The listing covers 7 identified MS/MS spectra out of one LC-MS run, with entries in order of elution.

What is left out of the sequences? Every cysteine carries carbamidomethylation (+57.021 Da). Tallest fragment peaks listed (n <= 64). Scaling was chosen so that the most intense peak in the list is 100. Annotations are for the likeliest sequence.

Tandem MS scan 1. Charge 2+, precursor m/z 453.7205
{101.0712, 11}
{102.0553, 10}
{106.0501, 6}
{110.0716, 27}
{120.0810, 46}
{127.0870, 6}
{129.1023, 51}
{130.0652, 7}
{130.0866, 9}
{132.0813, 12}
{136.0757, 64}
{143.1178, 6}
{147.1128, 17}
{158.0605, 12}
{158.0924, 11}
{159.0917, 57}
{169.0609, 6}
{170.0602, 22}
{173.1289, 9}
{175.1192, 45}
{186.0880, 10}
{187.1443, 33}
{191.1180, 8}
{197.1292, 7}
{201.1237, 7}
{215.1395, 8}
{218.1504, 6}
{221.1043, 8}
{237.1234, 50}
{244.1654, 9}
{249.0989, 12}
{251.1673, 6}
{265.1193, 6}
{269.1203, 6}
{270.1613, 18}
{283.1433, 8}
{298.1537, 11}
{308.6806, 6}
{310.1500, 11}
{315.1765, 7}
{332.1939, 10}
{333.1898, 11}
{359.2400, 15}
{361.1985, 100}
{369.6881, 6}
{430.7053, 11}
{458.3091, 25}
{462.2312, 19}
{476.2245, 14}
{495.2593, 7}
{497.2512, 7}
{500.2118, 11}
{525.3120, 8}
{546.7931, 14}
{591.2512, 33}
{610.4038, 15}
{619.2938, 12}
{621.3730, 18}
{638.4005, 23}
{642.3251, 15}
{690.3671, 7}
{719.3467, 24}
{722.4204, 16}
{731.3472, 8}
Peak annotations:
- immonium F, 120.0810
- y1-H2O, 129.1023
- y1-NH3, 130.0866
- immonium Y, 136.0757
- y1, 147.1128
- y2-NH3, 201.1237
- y2, 218.1504
- a2, 237.1234
- b2, 265.1193
- y3, 332.1939
- y4, 495.2593
- y5, 642.3251
Best match: TYFYNAK
How sure: high
Chemical formula: C44H59N9O12 | Precursor error: -2.1 ppm | Bond coverage: 5 of 6

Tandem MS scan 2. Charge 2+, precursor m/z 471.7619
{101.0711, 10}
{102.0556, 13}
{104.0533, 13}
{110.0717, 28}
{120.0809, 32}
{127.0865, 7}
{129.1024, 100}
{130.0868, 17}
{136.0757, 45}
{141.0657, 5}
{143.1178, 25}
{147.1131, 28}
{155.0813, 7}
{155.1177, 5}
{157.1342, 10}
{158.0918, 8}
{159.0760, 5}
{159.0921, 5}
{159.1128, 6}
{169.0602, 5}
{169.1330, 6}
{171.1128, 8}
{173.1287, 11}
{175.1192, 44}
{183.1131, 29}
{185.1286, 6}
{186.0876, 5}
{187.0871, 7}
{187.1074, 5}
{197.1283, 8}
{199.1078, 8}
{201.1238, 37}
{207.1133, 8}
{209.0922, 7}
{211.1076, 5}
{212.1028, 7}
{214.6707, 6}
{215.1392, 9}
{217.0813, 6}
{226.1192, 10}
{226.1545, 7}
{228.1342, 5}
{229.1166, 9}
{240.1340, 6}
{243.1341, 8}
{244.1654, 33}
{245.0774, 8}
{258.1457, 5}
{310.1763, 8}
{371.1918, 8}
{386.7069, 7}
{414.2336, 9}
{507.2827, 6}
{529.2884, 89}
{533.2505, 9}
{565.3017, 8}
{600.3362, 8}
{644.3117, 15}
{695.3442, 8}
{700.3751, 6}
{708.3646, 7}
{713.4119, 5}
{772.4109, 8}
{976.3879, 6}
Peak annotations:
- a2, 143.1178
- y1-NH3, 158.0918
- immonium W, 159.0921
- b2, 171.1128
- y1, 175.1192
- b4-NH3++, 199.1078
- y6++, 386.7069
- b4, 414.2336
- y4, 529.2884
- y5, 644.3117
- y6, 772.4109
Best match: GLKDPWAR
How sure: fairly high
Chemical formula: C43H67N13O11 | Precursor error: +1.0 ppm | Bond coverage: 4 of 7 | Protein match: Complex I-B12 (DPMN_186540, A0A9D4DMR2) | Residues: 37-44

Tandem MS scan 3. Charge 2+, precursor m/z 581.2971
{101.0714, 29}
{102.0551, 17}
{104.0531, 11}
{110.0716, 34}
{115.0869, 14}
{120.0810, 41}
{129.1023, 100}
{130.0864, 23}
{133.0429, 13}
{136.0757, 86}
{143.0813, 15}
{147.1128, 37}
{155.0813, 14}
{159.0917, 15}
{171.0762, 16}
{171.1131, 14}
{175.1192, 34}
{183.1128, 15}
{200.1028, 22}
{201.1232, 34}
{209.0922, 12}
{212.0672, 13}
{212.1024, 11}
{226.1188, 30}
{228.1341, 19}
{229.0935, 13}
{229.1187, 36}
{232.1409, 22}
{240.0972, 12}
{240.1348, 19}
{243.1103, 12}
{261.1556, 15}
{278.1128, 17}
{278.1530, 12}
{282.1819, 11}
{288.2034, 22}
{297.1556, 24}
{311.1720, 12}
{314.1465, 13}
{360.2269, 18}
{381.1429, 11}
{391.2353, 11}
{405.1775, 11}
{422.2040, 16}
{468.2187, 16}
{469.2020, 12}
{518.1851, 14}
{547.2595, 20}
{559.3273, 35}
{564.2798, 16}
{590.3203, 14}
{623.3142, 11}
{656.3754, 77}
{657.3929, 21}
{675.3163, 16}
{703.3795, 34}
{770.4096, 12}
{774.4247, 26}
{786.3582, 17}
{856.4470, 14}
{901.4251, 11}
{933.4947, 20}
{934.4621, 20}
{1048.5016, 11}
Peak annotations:
- immonium Q, 101.0714
- y1-H2O, 129.1023
- y1-NH3, 130.0864
- immonium Y, 136.0757
- y1, 147.1128
- a2, 201.1232
- b2, 229.1187
- y3, 261.1556
- int PAQ, 297.1556
- y4, 360.2269
- y6, 559.3273
- y7, 656.3754
- y8, 770.4096
- b8, 901.4251
- y9, 933.4947
- y10, 1048.5016
Best match: IDYNPAQVGGK
How sure: high
Chemical formula: C51H80N14O17 | Precursor error: -2.5 ppm | Bond coverage: 8 of 10 | Protein match: Tyrosine-protein kinase (DPMN_115108, A0A9D4QTG2) | Residues: 337-347

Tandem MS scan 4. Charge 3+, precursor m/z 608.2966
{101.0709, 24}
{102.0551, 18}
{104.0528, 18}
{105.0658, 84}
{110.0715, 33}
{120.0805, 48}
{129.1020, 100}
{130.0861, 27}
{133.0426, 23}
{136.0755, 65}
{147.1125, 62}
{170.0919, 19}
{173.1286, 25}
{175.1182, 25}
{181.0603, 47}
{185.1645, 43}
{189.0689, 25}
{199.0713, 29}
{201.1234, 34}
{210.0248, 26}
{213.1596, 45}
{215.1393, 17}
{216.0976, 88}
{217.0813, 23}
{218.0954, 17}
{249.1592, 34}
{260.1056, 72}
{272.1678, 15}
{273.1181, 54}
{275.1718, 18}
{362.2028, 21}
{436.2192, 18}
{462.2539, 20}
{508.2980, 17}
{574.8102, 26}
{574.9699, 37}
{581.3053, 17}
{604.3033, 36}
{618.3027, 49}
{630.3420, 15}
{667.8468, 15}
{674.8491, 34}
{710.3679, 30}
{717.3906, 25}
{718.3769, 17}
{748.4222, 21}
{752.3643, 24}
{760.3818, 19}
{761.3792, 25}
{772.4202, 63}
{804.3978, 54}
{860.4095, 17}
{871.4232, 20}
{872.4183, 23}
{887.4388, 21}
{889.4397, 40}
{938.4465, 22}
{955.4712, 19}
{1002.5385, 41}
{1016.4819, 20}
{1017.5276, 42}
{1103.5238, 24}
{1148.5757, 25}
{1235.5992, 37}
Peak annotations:
- immonium Q, 101.0709
- immonium M, 104.0528
- y1-H2O, 129.1020
- y1-NH3, 130.0861
- y1, 147.1125
- b2-NH3, 199.0713
- b2, 216.0976
- int GMA, 260.1056
- b3, 273.1181
- y2, 275.1718
- y3, 362.2028
- y5, 604.3033
- y11++, 618.3027
- y12++, 674.8491
- y13++, 710.3679
- y6, 717.3906
- y15++, 804.3978
- y9, 1017.5276
- y10, 1148.5757
- y11, 1235.5992
Best match: SQGMALSMGDKINQSQK
How sure: high
Chemical formula: C73H127N23O27S2 | Precursor error: -1.8 ppm | Bond coverage: 12 of 16 | Protein match: Coatomer subunit beta (DPMN_050297, A0A9D4HM55) | Residues: 974-990

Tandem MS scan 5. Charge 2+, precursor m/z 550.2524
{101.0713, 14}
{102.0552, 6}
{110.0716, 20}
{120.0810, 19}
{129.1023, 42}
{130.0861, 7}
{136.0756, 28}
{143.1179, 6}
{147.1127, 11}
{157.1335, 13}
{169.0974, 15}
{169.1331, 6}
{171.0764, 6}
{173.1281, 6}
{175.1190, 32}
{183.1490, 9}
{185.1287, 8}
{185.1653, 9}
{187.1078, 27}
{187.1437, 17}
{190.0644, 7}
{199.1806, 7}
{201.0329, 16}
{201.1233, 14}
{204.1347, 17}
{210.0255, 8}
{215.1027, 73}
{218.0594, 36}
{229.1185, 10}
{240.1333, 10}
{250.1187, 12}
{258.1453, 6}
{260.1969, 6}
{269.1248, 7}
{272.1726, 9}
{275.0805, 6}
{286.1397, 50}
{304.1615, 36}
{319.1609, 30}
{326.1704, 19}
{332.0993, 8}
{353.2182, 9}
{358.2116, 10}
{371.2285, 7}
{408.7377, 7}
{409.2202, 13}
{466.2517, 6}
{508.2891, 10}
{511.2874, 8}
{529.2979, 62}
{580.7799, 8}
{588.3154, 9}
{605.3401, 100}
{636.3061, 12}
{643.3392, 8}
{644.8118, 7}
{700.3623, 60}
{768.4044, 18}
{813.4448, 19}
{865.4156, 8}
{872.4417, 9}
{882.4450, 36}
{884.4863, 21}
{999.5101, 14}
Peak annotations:
- immonium F, 120.0810
- immonium Y, 136.0756
- y1, 175.1190
- a2, 190.0644
- b2, 218.0594
- b3, 332.0993
- y3, 409.2202
- y4, 508.2891
- y5-NH3, 588.3154
- y5, 605.3401
- y6, 768.4044
- y7-NH3, 865.4156
- y7, 882.4450
Best match: GCNYPVSFR
How sure: high
Chemical formula: C48H70N14O14S | Precursor error: -1.3 ppm | Bond coverage: 6 of 8 | Protein match: KY-like immunoglobulin-like domain-containing protein (DPMN_098175, A0A9D4LBM9) | Residues: 151-159

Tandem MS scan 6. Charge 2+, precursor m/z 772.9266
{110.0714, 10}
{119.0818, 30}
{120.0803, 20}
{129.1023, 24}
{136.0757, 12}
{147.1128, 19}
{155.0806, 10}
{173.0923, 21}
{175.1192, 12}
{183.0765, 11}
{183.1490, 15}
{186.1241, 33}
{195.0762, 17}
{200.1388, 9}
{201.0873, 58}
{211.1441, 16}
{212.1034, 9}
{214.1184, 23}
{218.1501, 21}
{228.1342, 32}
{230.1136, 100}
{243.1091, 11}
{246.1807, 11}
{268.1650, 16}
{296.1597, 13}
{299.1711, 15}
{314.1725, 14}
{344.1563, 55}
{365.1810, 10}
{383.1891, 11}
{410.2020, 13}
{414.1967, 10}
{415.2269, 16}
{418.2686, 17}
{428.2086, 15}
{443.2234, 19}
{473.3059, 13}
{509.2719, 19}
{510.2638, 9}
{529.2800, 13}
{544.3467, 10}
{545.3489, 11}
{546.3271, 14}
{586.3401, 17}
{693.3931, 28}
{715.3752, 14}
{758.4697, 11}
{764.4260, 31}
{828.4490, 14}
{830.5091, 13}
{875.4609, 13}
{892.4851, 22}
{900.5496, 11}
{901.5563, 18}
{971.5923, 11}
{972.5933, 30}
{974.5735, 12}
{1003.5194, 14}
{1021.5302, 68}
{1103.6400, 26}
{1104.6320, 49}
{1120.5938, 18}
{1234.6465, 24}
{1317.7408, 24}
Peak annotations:
- y1-H2O, 129.1023
- y1, 147.1128
- b2-H2O, 212.1034
- int AAA, 214.1184
- b2, 230.1136
- y2, 246.1807
- int IAN, 299.1711
- b3, 344.1563
- a4, 415.2269
- b4, 443.2234
- y4, 473.3059
- y5, 544.3467
- y7, 758.4697
- y9, 900.5496
- y10, 971.5923
Best match: TQNVMAAATIANIVK
How sure: high
Chemical formula: C66H117N19O21S | Precursor error: -0.4 ppm | Bond coverage: 10 of 14 | Protein match: T-complex protein 1 subunit alpha (DPMN_102628, A0A9D4LJC9) | Residues: 22-36

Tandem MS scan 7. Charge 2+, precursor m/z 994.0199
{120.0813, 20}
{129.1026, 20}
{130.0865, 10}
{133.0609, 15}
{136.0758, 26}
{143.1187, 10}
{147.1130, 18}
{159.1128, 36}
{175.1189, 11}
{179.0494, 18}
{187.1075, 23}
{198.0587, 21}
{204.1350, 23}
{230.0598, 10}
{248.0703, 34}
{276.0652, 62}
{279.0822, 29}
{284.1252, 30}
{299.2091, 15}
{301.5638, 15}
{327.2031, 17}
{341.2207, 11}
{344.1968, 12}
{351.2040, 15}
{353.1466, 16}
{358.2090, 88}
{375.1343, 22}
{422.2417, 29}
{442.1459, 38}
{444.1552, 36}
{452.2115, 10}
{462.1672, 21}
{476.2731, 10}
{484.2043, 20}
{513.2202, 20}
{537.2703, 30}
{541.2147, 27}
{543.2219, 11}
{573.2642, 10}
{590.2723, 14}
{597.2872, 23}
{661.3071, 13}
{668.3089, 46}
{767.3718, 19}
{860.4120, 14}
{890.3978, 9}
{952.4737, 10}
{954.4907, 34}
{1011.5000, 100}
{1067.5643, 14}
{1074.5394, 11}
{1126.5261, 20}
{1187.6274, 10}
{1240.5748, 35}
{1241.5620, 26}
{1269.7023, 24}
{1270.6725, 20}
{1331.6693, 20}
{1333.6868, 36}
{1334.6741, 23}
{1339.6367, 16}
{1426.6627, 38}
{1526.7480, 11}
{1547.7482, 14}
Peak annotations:
- a2, 129.1026
- y1, 175.1189
- a4, 299.2091
- b4, 327.2031
- y7, 860.4120
- y9, 1074.5394
- y10, 1187.6274
- y12, 1331.6693
- y14, 1547.7482
Best match: GVGIISEGSLTIEDIAEQR
How sure: fairly high
Chemical formula: C84H143N23O32 | Precursor error: -0.9 ppm | Bond coverage: 7 of 18

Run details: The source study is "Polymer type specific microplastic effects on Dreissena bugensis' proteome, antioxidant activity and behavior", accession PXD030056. The sample was sourced from Dreissena rostriformis bugensis. Conditions of this sample: material: digestive gland. The digest was prepared with trypsin. For these measurements the instrument was Q Exactive HF-X.